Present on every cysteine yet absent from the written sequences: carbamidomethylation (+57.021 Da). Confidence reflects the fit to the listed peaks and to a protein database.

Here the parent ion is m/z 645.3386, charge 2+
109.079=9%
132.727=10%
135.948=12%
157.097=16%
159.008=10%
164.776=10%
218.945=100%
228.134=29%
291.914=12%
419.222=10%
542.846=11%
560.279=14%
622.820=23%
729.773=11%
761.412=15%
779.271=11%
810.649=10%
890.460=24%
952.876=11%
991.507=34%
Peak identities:
- y6, 761.412
- y7 +E, 890.460
- y8 +T, 991.507
- b2 +VG, 157.097
- b3 +A, 228.134
Leading candidate: VGAATETDLKER
Match confidence: 0.90
Modifications: none
Theoretical neutral mass: 1288.6623 Da
Error: +0.3 ppm
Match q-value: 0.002
Measured neutral mass: 1288.663 Da

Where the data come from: Cleavage enzyme: trypsin. Mass spectrometer: Q Exactive. Fragmentation method: HCD.